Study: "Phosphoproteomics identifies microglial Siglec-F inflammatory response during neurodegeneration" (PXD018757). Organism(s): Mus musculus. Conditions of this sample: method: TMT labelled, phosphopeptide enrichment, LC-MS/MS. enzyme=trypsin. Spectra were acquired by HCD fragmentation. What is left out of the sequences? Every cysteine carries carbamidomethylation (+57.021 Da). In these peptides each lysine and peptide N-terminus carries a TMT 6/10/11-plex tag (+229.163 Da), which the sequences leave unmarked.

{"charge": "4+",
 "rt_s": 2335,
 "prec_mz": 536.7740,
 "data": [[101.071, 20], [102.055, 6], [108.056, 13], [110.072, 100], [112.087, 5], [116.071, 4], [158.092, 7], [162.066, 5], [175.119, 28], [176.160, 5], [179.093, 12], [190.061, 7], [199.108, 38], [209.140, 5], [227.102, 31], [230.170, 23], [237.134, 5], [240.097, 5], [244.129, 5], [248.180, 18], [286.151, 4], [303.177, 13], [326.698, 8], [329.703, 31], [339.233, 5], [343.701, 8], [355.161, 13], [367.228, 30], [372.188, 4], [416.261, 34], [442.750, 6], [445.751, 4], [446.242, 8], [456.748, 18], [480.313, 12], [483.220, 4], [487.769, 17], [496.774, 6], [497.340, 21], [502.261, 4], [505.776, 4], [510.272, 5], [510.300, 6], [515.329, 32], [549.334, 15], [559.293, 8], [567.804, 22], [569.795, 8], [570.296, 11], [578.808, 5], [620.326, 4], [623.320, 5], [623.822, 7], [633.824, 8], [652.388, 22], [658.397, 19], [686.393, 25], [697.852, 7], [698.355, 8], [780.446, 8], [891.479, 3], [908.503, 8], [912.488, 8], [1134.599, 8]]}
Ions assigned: {"imm(Q)": 101.071, "imm(E)": 102.055, "imm(H)": 110.072, "imm(R-17)": 112.087, "y1-17": 158.092, "y1": 175.119, "int. PE-28": 199.108, "int. HV-28": 209.140, "int. PE": 227.102, "cleaved tag": 230.170, "int. HV": 237.134, "y2-17": 286.151, "y2": 303.177, "y5^2": 326.698, "a1": 339.233, "b4-98^2": 343.701, "int. PEQ": 355.161, "b1": 367.228, "y3": 416.261, "y7-17^2": 446.242, "b6-98^2": 456.748, "b2": 480.313, "int. PEQQ": 483.220, "y8-18^2": 510.272, "y4": 515.329, "b3-98": 549.334, "y9-17^2": 559.293, "y9^2": 567.804, "b8-98^2": 569.795, "b8-98^2 13C": 570.296, "y10-18^2": 623.320, "y10-18^2 13C": 623.822, "b9-98^2": 633.824, "y5": 652.388, "b4-98": 686.393, "b10-98^2": 697.852, "b10-98^2 13C": 698.355, "y6": 780.446, "y7-17": 891.479, "y7": 908.503, "b6-98": 912.488, "y9": 1134.599}
Proposed sequence: HLS[+79.9663]HPEPEQQHVIQR
Confidence: 0.90
Modifications: phosphorylation on S3; Explained intensity: 76%; Bond coverage: 10 of 14; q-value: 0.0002; Source protein: Apoptotic chromatin condensation inducer in the nucleus (Acin1, Q9JIX8); Location: 708-722; Stretches of unproven order: S3-E6, P7-E8